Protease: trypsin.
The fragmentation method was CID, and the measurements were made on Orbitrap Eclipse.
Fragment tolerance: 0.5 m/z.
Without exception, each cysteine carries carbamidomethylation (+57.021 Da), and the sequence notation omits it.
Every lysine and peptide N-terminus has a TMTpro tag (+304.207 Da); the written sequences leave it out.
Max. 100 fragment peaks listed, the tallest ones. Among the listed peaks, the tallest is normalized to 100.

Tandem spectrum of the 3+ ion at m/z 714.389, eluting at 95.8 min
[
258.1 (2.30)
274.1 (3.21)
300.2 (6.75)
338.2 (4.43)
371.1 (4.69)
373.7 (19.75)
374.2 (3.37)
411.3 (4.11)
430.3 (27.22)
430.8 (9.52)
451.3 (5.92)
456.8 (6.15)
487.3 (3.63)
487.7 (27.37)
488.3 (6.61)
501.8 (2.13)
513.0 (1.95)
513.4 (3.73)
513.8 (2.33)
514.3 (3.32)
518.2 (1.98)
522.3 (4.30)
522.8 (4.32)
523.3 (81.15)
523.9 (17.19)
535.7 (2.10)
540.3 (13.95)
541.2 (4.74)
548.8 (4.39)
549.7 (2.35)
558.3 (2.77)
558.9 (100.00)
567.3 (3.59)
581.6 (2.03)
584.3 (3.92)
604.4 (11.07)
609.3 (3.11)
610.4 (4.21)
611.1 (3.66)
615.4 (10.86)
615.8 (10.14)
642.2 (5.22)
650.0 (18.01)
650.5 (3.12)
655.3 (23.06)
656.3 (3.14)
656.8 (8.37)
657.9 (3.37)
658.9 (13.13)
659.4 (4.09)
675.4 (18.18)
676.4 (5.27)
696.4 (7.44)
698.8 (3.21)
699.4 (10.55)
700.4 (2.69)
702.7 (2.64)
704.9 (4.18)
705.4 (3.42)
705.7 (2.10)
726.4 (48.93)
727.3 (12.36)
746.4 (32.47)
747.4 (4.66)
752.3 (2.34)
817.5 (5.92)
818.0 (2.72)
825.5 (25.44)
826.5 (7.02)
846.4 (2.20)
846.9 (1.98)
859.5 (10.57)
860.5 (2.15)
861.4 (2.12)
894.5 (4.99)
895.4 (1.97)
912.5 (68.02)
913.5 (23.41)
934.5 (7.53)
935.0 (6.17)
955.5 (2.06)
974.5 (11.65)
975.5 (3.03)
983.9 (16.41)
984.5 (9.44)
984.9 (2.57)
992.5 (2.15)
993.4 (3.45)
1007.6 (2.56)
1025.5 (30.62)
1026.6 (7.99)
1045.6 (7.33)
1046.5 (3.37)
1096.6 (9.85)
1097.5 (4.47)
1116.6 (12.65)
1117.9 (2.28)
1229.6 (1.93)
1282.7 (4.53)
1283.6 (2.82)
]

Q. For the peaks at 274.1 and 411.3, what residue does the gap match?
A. For a gap of 137.2, the match is histidine (H), with residue mass 137.1.

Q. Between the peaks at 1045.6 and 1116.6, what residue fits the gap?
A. The difference is 71.0, which corresponds to alanine (A), residue mass 71.0.

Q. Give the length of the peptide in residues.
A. Number of residues: 18.

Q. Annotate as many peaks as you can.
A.
274.1 y2
411.3 y3
540.3 y4
655.3 y5
726.4 y6
825.5 y7
912.5 y8
1025.5 y9
1096.6 y10
548.8 y10^2
1282.7 y12
604.4 b3
675.4 b4
746.4 b5
373.7 b5^2
859.5 b6
430.3 b6^2
974.5 b7
487.7 b7^2
1045.6 b8
1116.6 b9
558.9 b9^2
1229.6 b10
615.4 b10^2
658.9 b11^2
934.5 b16^2
983.9 b17^2
522.3 y4-18
894.5 y8-18
650.0 b11-18^2
699.4 b12-18^2
523.3 b8^2 or y4-17
541.2 y4 iso1
656.3 y5 iso1
676.4 b4 iso1
727.3 y6 iso1
747.4 b5 iso1
826.5 y7 iso1
860.5 b6 iso1
895.4 y8-18 iso1
913.5 y8 iso1
975.5 b7 iso1
1026.6 y9 iso1
1046.5 b8 iso1
1097.5 y10 iso1
1283.6 y12 iso1

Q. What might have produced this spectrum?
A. EGLAALDAALSVADEHVR
Match probability: 99%
Runners-up: n/a